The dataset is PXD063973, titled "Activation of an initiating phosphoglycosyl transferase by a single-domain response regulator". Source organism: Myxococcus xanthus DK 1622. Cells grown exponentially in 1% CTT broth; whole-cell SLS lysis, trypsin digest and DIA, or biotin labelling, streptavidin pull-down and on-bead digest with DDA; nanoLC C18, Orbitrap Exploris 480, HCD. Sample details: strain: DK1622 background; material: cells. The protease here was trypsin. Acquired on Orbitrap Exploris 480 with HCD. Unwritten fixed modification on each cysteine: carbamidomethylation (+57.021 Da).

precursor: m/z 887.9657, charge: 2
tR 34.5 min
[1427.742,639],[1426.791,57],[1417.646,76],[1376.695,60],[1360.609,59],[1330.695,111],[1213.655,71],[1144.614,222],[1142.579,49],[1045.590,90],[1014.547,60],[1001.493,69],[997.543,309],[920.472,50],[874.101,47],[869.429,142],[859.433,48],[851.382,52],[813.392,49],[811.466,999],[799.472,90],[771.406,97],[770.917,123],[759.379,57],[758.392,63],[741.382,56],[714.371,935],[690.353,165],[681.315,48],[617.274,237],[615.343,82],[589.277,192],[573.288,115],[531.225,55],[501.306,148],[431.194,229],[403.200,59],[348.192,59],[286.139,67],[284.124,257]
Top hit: AYIPGEFWPVNPASVK - secure
Mods: none; Chemical formula: C86H123N19O22; Calculated mass: 1773.9090 Da; Bond coverage: 8 of 15; From protein: Phosphatidylserine decarboxylase proenzyme (psd, Q1D614); Residues: 157-172; Taxon: Myxococcus xanthus; Specificity: one end was not made by the enzyme
What each peak is:
  284.12 int PGE
  348.19 b3
  431.19 int PGEF
  501.31 y5
  615.34 y6
  617.27 int PGEFW
  714.37 y13²⁺
  770.92 y14²⁺
  811.47 y8
  997.54 y9
  1142.58 b10-H2O
  1144.61 y10
  1330.70 y12
  1427.74 y13